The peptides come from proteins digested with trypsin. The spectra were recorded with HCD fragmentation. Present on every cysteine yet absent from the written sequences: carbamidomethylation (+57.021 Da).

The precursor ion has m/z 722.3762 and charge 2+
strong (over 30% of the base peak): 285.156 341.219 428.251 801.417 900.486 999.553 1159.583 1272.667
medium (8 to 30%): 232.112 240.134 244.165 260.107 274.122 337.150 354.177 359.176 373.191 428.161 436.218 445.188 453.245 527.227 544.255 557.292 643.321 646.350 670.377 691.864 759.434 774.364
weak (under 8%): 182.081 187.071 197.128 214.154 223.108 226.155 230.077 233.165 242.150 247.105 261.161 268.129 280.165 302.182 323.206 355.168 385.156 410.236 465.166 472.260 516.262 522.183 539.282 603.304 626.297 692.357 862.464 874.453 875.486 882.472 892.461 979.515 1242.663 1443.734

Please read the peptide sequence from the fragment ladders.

Precursor m/z 722.3762, charge 2+, neutral mass 1442.738 Da.

Reading the y ions from the C-terminus, with water plus a proton (19.018) as the start:
y2 244.165: +225.147 = possibly K + P
y3 341.219: +97.054 = P
y4 428.251: +87.032 = S
y5 557.292: +129.041 = E
y6 670.377: +113.085 = L/I
y7 801.417: +131.040 = M
y8 900.486: +99.069 = V
y9 999.553: +99.067 = V
y10 1159.583: +160.030 = C(+57.02)
y11 1272.667: +113.084 = L/I
Delta (MH+ - last y): 171.08 = possibly G + N

Stepping through the b ions from the N-terminus, beginning from a proton (1.007):
b2 285.156: +284.149 = possibly Q + R
b3 445.188: +160.032 = C(+57.02)
b4 544.255: +99.067 = V
b5 643.321: +99.066 = V
b6 774.364: +131.043 = M

Reading, N- to C-terminus: [171.08 Da]LCVVMLESP[225.147 Da] (unresolved stretches are given as masses). L = Leu or Ile.

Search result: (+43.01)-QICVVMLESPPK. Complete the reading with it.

171.08 = (+43.01)-Q (calculated 171.064)
225.147 = PK (calculated 225.148)
Whole peptide: calculated 1442.726 Da, measured 1442.738.

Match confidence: very strong, 99%
Labelled peaks: y2 +PK = 244.165; y3 +P = 341.219; y4 +S = 428.251; y5 +E = 557.292; y6 +L = 670.377; y7 +M = 801.417; y8 +V = 900.486; y9 +V = 999.553; y10 +C = 1159.583; y11 +I = 1272.667; b2 +(+43.01)-QI = 285.156; b3 +C = 445.188; b4 +V = 544.255; b5 +V = 643.321; b6 +M = 774.364; y2-H2O = 226.155; y3-H2O = 323.206; y4-H2O = 410.236; y5-H2O = 539.282; y8-H2O = 882.472; b2-NH3 = 268.129; b3-NH3 = 428.161; b4-NH3 = 527.227; b5-NH3 = 626.297; a4 = 516.262; precursor = 1443.734; int. CV-CO = 232.112; int. CV = 260.107; int. IC = 274.122; int. CVV = 359.176; int. ICV = 373.191; int. ICVV = 472.260